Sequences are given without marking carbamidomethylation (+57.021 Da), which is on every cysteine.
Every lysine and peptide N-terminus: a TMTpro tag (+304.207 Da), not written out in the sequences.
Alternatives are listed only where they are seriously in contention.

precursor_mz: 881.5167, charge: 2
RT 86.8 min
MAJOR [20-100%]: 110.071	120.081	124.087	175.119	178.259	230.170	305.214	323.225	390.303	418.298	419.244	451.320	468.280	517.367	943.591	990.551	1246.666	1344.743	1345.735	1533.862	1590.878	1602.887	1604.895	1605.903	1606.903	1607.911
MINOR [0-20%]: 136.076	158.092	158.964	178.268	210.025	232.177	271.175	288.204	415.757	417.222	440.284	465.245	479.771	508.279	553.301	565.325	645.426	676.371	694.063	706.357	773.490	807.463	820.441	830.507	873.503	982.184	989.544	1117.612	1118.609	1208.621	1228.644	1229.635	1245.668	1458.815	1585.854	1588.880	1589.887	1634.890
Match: LVQQGLLTADMLR, confident, 99%
Modified residues: only the fixed ones
Formula: C71[13C]7H137N19[15N]2O22S
Cleavages seen: 10 of 12
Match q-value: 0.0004
Protein: ATP-dependent RNA helicase SUPV3L1, mitochondrial (Supv3l1, Q80YD1)
Position in protein: 737-749
Species: Mus musculus
Residues the ladder does not order: T8-D10
Peak assignments: y1-17 at 158.092 | y1 at 175.119 | y2-17 at 271.175 | y2 at 288.204 | intact tag at 305.214 | a1 at 390.303 | b1 at 418.298 | y3 at 419.244 | b2 at 517.367 | b3 at 645.426 | y6 at 706.357 | b4 at 773.490 | b5 at 830.507 | b6 at 943.591 | y9 at 989.544 | y10 at 1117.612 | y11-17 at 1228.644 | y11 at 1245.668 | y12 at 1344.743

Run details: The biological material was derived from Mus musculus. Recorded for this sample: material: heart. The proteins were cleaved with trypsin. Which instrument and fragmentation? Orbitrap Fusion Lumos and HCD.